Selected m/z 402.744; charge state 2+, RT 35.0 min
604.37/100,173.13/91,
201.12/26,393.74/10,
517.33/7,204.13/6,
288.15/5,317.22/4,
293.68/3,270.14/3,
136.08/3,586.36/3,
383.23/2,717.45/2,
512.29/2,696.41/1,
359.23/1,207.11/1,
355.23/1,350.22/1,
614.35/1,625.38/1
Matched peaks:
y2 +GK	204.13
y3 +L	317.22
y5 +LS	517.33
y6 +S	604.37
y7 +L	717.45
y7(2+)	359.23
b2 +SL	201.12
b3 +S	288.15
y6-H2O	586.36
y6-H2O(2+)	293.68
y7-H2O(2+)	350.22
b3-H2O	270.14
b4-H2O	383.23
a2	173.13
prec-H2O(2+)	393.74
Potential peptides:
  SLSLSLGK (confident)
Mods: none | Molecular formula: C35H65N9O12 | Calculated mass: 803.4753 Da | Neutral mass: 803.473 Da | Order not fixed by the main ion series: L4-S5, G7-K8

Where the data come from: Fragmentation was carried out by HCD. No biological sample was used; the peptides were synthesised.